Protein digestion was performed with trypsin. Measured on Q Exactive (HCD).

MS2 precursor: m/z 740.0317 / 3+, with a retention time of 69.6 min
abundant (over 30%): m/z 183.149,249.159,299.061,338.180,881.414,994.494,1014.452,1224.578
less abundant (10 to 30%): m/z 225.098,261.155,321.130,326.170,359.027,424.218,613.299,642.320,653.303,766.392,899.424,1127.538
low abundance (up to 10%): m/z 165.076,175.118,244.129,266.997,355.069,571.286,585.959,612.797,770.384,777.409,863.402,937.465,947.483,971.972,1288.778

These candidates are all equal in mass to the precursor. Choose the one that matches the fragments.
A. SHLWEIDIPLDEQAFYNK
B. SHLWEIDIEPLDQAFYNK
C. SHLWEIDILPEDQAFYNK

Option A.

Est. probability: 0.99
Interpreted peaks: y2 (261.155); y3 (424.218); y4 (571.286); y5 (642.320); y6 (770.384); y7 (899.424); y8 (1014.452); y9 (1127.538); y10 (1224.578); y10(2+) (612.797); b2 (225.098); b3 (338.180); b5 (653.303); b6 (766.392); b7 (881.414); b8 (994.494); y2-NH3 (244.129); b7-H2O (863.402); internal DIP (326.170); y10(2+) M+1 (613.299)